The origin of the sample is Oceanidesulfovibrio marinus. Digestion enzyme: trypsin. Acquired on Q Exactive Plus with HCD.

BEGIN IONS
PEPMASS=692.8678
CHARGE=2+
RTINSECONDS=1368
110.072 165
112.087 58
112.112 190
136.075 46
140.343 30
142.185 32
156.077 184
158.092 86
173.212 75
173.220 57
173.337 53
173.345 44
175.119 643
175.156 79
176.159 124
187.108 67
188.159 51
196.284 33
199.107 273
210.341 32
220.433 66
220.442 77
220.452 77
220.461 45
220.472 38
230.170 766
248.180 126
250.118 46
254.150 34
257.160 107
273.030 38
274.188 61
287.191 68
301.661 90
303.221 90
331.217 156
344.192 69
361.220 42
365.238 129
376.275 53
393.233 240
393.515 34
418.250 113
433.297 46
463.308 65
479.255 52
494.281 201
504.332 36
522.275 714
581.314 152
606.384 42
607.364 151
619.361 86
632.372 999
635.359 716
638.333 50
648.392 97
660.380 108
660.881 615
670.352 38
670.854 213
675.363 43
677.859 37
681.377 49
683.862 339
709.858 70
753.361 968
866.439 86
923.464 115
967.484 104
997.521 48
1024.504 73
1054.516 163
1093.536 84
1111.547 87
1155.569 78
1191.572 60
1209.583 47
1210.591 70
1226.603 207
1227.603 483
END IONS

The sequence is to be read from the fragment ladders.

Since the precursor at m/z 692.8678 has charge 2+, its neutral mass is 1383.721 Da.

y series, C-terminal residue first, counted from water plus a proton (19.018):
y1 175.119: +156.101 = R
y2 274.188: +99.069 = V
y3 361.220: +87.032 = S
y ion 632.372: +271.152 = a gap of unknown composition
y ion 967.484: +335.112 = a gap of unknown composition
y ion 1054.516: +87.032 = S
Delta (MH+ - last y): 330.21 = T with the terminal +229.16

b series from the N-terminal end, starting value H+ (1.007):
b1 331.217: +330.210 = T with the terminal +229.16
b2 418.250: +87.033 = S
b3 581.314: +163.064 = Y
b4 638.333: +57.019 = G
b5 753.361: +115.028 = D
b6 866.439: +113.078 = L/I
b7 923.464: +57.025 = G
b8 1024.504: +101.040 = T
b9 1111.547: +87.043 = S
Gap from the last b ion to MH+ - H2O: 255.17 = a gap that could be R + V

(tmt)-TSYGDLGTSVR matches; calculated mass 1383.720 Da. Caveat: nothing in these steps tells L from I.

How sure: 99%
Ions assigned: 632.372 -> y6, 753.361 -> b5, 230.170 -> intact tag, 175.119 -> y1, 683.862 -> precursor-H2O(2+), 1054.516 -> y10, 331.217 -> b1, 581.314 -> b3, 923.464 -> b7, 418.250 -> b2, 257.160 -> y2-NH3, 967.484 -> y9, 303.221 -> a1, 1111.547 -> b9, 866.439 -> b6, 158.092 -> y1-NH3, 1093.536 -> b9-H2O, 1024.504 -> b8, 344.192 -> y3-NH3, 274.188 -> y2, 112.087 -> imm. R-NH3, 638.333 -> b4, 136.075 -> imm. Y, 361.220 -> y3